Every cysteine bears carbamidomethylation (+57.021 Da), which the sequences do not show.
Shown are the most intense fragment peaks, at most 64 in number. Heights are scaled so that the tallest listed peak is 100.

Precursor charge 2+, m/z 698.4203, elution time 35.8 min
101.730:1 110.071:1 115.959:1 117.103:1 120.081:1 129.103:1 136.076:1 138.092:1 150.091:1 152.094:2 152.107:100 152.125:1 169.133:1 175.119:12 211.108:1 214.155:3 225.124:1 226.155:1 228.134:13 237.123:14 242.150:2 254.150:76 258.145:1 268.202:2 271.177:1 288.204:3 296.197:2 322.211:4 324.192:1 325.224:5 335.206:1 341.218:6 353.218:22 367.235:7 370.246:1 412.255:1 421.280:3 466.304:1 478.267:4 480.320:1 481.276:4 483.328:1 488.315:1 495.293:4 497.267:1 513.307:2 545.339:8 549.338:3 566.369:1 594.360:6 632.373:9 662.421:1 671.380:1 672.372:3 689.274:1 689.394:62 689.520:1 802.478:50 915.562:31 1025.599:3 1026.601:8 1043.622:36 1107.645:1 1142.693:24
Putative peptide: GK(+68.03)VQLLGSGSILR (confidence 99%)
PTMs: crotonylation on K2
Precursor mass error: +1.1 ppm
Matched intensity: 72%
Bond coverage: 10 of 12
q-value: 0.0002
Protein match: Pyruvate dehydrogenase E1 component (aceE, P0AFG9)
Protein positions: 725-737
Species: Escherichia coli
Measured neutral mass: 1394.826 Da
Matched peaks:
101.730 1 none
110.071 1 none
115.959 1 none
117.103 1 none
120.081 1 none
129.103 1 none
136.076 1 none
138.092 1 none
150.091 1 none
152.094 2 none
152.107 100 none
152.125 1 none
169.133 1 none
175.119 12 y1
211.108 1 none
214.155 3 internal QL-CO
225.124 1 none
226.155 1 a2
228.134 13 internal VQ
237.123 14 b2-NH3
242.150 2 internal QL
254.150 76 b2
258.145 1 internal LGS
268.202 2 internal K(+68.03)V-CO
271.177 1 y2-NH3
288.204 3 y2
296.197 2 internal K(+68.03)V
322.211 4 none
324.192 1 none
325.224 5 a3
335.206 1 b3-H2O
341.218 6 internal VQL
353.218 22 b3
367.235 7 none
370.246 1 none
412.255 1 internal QLLG
421.280 3 none
466.304 1 none
478.267 4 none
480.320 1 none
481.276 4 b4
483.328 1 none
488.315 1 y4
495.293 4 none
497.267 1 none
513.307 2 y10-H2O++
545.339 8 y5
549.338 3 none
566.369 1 a5
594.360 6 b5
632.373 9 y6
662.421 1 none
671.380 1 y7-H2O
672.372 3 y7-NH3
689.274 1 none
689.394 62 y7
689.520 1 none
802.478 50 y8
915.562 31 y9
1025.599 3 none
1026.601 8 y10-NH3
1043.622 36 y10
1107.645 1 none
1142.693 24 y11

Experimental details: Sample source (organism): Escherichia coli. The study asks whether lysine crotonylation occurs in Escherichia coli and how the crotonyltransferase YjgM affects polymyxin resistance through crotonylation of PmrA. Crotonylated peptides were enriched from whole-cell protein digests and analysed by LC-MS/MS. Only one wild-type run is deposited here. Conditions of this sample: material: whole-cell protein; genotype: wild type; extract: crotonyl-lysine peptide enrichment. Digest: trypsin. Instrument: Q Exactive; fragmentation: HCD.